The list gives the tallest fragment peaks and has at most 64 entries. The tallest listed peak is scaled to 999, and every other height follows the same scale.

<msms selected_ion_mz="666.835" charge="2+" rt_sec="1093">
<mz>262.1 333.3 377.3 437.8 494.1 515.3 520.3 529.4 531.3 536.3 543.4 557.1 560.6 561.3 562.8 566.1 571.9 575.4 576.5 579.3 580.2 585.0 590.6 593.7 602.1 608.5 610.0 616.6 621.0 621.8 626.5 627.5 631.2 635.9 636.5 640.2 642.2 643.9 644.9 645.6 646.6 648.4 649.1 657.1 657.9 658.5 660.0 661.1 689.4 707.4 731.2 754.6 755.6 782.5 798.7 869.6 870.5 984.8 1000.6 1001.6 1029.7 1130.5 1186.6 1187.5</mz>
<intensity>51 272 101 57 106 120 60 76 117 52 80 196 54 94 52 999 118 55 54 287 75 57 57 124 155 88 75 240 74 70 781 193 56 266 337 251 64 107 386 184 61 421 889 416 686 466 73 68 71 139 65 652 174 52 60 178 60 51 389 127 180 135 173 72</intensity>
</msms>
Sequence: TTTC(cam)DKPPVWK
Posterior probability: 99%
Molecular formula: C59H93N15O18S
Intensity explained: 52%
Residues whose order the peaks leave open: P8-V9
Assigned peaks:
- 566.1: y9(2+)
- 626.5: y5
- 657.9: p-H2O(2+)
- 754.6: y6
- 1000.6: b9
- 579.3: b5
- 333.3: y2
- 616.6: y10(2+)
- 557.1: y9-H2O(2+)
- 627.5: y5 isotope
- 1029.7: y8
- 869.6: y7
- 755.6: y6 isotope
- 1186.6: b10
- 707.4: b6
- 1130.5: y9
- 1001.6: b9 isotope
- 515.3: y8(2+)
- 561.3: b5-H2O
- 529.4: y4
- 580.2: b5 isotope
- 1187.5: b10 isotope
- 689.4: b6-H2O
- 870.5: y7 isotope

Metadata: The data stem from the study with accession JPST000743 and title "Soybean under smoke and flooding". The study asks how plant-derived smoke affects early growth of soybean and its tolerance to flooding. Soybean seedlings were treated with 2000 ppm plant-derived smoke or left untreated, with or without flooding stress, and roots including hypocotyl were analysed by gel-free/label-free proteomics and metabolomics. Experimental condition: organism: Glycine max. Enzyme: trypsin. Instrument of acquisition: LTQ Orbitrap. Fragment tolerance: 0.5 m/z.